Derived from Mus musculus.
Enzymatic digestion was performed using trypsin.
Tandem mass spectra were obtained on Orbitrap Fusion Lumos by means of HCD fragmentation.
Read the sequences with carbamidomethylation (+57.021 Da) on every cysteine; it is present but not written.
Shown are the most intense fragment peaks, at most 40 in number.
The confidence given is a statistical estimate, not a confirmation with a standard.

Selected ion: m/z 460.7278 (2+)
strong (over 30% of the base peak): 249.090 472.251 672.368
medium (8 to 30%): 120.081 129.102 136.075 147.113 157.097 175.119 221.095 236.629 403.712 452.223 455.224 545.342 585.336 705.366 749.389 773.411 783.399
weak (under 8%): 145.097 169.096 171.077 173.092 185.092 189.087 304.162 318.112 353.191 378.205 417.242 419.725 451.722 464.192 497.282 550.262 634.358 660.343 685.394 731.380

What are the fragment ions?
175.12  y1 +R
304.16  y2 +E
472.25  y4 +PA
236.63  y4²⁺
585.34  y5 +L
672.37  y6 +S
773.41  y7 +T
249.09  b2 +M[Oxidation]T
455.22  y4-NH3
378.21  y7-H2O²⁺
185.09  b2-CH4SO
318.11  b3-H2O
221.10  a2
451.72  precursor-H2O²⁺
169.10  internal PA
171.08  internal TS-H2O
189.09  internal TS

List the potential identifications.
M[Oxidation]TSLPAER
Probability: 99%